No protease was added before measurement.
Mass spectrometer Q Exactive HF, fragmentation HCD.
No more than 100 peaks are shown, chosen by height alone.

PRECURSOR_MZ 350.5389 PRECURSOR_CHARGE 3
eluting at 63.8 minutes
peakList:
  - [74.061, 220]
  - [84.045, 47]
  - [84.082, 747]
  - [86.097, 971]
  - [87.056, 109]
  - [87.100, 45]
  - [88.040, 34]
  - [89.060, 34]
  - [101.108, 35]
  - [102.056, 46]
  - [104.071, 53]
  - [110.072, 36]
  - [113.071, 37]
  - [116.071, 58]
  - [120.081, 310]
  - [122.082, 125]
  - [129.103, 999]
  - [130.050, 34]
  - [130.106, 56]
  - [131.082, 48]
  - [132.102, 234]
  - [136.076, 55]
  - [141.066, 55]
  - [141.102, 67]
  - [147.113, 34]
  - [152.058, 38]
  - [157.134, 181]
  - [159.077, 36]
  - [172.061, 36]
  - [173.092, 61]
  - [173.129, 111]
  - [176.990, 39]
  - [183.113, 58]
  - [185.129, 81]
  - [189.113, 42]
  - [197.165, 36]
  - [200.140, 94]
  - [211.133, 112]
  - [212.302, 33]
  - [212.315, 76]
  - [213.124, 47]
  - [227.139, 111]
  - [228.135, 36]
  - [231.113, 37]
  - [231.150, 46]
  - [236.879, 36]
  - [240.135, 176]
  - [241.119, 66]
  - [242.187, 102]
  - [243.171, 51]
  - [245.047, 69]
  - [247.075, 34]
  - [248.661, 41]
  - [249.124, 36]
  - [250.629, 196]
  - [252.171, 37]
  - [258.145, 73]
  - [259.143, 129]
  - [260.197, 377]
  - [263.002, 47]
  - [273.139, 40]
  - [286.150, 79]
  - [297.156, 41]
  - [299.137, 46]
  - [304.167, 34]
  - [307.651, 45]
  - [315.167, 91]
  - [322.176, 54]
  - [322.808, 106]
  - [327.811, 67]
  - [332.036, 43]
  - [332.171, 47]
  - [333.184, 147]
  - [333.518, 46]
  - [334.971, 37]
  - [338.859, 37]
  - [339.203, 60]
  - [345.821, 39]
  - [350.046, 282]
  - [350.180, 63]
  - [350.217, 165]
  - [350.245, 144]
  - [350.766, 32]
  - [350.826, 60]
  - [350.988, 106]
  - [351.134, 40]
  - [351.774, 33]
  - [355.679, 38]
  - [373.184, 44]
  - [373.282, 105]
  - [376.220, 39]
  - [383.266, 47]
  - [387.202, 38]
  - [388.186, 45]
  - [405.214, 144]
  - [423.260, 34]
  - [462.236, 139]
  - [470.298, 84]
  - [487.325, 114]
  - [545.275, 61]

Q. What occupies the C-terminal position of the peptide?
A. Leucine or isoleucine, symbol L/I.

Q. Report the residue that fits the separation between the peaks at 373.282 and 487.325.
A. The step is 114.043; asparagine (N) has residue mass 114.043 and matches it.

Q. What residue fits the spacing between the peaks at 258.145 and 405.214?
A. The gap comes to 147.069. The residue that fits is phenylalanine (F), residue mass 147.068.

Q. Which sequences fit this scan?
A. KEFGTNIKL
Confidence: 99%
Also possible: none found

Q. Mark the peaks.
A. immonium T 74.061; immonium E-H2O 84.045; immonium K-NH3 84.082; immonium L/I 86.097; immonium N 87.056; immonium L/I 13C 87.100; a1 101.108; immonium E 102.056; immonium F 120.081; y1 132.102; b2-H2O 240.135; b2-NH3 241.119; y2-H2O 242.187; y2-NH3 243.171; b2 258.145; y2 260.197; b5-H2O++ 273.139; y3 373.282; b3-H2O 387.202; b3-NH3 388.186; b3 405.214; b4 462.236; y4-NH3 470.298; y4 487.325; b5-H2O 545.275

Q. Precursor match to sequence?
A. The theoretical value, m/z 350.5378, yields a relative error of +3.0 ppm.

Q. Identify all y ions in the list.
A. y1, y2, y3 and y4.

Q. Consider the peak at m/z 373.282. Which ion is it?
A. The signal at m/z 373.282 corresponds to y3, namely the last 3 residues (IKL), charge 1+.

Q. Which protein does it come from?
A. Putative endoplasmin-like protein (HSP90B2P, Q58FF3), residues 143 to 151 (not unique: other genes encoding it, 1).